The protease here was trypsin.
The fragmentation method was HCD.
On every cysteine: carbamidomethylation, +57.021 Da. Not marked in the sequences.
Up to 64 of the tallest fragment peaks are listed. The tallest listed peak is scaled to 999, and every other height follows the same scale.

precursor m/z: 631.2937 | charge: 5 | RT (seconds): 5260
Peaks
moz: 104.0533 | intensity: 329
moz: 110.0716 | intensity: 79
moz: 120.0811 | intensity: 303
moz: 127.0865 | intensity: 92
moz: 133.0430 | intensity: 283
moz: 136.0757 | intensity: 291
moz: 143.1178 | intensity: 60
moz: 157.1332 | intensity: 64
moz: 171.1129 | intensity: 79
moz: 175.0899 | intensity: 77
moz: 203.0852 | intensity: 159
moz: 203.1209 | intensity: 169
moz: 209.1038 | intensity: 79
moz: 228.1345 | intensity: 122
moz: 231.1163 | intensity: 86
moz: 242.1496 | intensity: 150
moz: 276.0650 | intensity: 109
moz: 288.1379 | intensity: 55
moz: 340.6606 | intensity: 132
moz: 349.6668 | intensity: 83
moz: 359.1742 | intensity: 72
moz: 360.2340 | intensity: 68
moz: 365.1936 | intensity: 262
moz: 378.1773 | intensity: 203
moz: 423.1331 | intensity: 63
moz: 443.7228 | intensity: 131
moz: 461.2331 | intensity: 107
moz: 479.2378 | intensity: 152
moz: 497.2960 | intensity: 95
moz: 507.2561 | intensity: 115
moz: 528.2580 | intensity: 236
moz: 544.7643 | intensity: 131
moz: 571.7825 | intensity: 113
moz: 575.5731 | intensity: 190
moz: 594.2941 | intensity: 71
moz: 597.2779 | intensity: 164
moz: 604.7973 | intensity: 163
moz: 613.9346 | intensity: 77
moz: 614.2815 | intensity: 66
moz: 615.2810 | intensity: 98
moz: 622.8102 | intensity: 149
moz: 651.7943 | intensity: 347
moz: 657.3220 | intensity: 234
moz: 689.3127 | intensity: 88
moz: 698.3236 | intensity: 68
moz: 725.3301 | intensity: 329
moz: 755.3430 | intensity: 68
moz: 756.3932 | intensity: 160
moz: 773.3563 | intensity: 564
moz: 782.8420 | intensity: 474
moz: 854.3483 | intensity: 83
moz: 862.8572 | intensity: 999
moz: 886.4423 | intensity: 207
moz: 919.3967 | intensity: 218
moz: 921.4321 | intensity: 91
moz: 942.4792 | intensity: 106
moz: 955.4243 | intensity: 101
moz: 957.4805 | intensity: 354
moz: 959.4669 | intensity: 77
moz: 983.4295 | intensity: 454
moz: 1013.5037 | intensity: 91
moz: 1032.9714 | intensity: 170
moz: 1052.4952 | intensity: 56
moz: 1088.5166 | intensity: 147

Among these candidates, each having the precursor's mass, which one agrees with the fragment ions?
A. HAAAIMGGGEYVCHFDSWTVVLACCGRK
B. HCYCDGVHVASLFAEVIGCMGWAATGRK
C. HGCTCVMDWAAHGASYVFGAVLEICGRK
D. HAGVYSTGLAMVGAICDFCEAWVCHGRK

D, which is HAGVYSTGLAMVGAICDFCEAWVCHGRK. Matched b and y ions per candidate: 2 for A, 1 for B, 2 for C and 29 for D.

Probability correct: 0.99
Assigned peaks: 104.0533 = M immonium; 110.0716 = H immonium; 120.0811 = F immonium; 133.0430 = C(cam) immonium; 136.0757 = Y immonium; 143.1178 = int. GL-CO; 171.1129 = int. GL; 175.0899 = int. AM-CO; 203.0852 = int. AM; 203.1209 = int. MV-CO; 209.1038 = b2; 228.1345 = int. AGV; 231.1163 = int. MV; 242.1496 = int. GLA; 276.0650 = int. CD; 288.1379 = int. MVG; 349.6668 = b7-H2O^2; 359.1742 = int. AMVG; 360.2340 = y3; 365.1936 = b4; 378.1773 = b8-H2O^2; 423.1331 = int. CDF; 443.7228 = b9^2; 479.2378 = b10^2; 497.2960 = y4; 507.2561 = y8^2; 528.2580 = b5; 544.7643 = b11^2; 571.7825 = y9^2; 575.5731 = y13^3; 594.2941 = b12^2; 597.2779 = b6-H2O; 615.2810 = b6; 622.8102 = b13^2; 651.7943 = y10^2; 657.3220 = y5; 698.3236 = b7-H2O; 725.3301 = y11^2; 755.3430 = b8-H2O; 756.3932 = y6; 773.3563 = b8; 782.8420 = y12^2; 854.3483 = y13-NH3^2; 862.8572 = y13^2; 886.4423 = b9; 919.3967 = y14^2; 942.4792 = y7; 957.4805 = b10; 983.4295 = y16^2; 1013.5037 = y8; 1032.9714 = y17^2; 1088.5166 = b11